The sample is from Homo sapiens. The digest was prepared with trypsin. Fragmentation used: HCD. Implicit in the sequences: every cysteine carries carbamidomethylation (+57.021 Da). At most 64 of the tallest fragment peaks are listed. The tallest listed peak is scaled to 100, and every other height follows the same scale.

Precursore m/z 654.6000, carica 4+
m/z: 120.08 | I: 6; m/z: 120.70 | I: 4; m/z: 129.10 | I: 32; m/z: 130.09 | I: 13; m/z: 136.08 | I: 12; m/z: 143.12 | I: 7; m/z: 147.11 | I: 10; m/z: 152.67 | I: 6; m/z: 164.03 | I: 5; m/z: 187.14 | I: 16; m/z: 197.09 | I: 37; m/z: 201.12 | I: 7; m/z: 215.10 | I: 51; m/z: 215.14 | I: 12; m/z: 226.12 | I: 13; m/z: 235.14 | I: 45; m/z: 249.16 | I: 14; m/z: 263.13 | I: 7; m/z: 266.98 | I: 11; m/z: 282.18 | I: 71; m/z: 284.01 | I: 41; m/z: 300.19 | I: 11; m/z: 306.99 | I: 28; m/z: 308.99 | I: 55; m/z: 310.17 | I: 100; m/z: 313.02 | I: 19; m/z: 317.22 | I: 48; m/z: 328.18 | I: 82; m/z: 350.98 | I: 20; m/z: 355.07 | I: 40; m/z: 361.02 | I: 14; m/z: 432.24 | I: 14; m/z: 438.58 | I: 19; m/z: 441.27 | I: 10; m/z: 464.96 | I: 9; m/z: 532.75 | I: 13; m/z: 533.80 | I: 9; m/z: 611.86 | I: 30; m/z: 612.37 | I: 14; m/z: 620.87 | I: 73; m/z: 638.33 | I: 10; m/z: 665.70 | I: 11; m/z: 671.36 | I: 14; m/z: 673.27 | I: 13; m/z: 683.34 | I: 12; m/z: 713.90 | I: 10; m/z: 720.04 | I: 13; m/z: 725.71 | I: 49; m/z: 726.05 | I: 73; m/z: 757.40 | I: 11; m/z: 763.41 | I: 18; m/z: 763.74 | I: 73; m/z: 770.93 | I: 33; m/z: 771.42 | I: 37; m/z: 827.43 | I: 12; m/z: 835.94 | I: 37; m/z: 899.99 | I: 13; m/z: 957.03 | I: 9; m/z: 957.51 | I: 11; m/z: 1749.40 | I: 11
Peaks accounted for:
- 147.11: y(1)
- 317.22: y(3)
- 432.24: y(4)
- 620.87: y(12)^2+
- 713.90: y(14)^2+
- 770.93: y(15)^2+
- 638.33: y(18)^3+
- 671.36: y(19)^3+
- 725.71: y(20)^3+
- 763.41: y(21)^3+
- 215.10: b(2)
- 328.18: b(3)
- 441.27: b(4)
- 129.10: y(1)-H2O
- 130.09: y(1)-NH3
- 611.86: y(12)-H2O^2+
- 197.09: b(2)-H2O
- 310.17: b(3)-H2O
- 300.19: a(3)
- 187.14: TL-CO internal
- 215.14: TL internal
- 136.08: immonium Y
- 726.05: y(20)^3+ isotope
- 771.42: y(15)^2+ isotope
Candidates, best first:
1. [Acetyl]-ATLIYVDKENGEPGTRVVAKDGLK, probability 90%
Molecular formula: C115H191N31O38; Theoretical neutral mass: 2614.3966 Da; Precursor error: -9.8 ppm; Explained intensity: 53%; Bond coverage: 11 of 23; Organism: Homo sapiens; Stretches of unproven order: A1-T2, D7-E9, G11-E12, P13-K20, G22-L23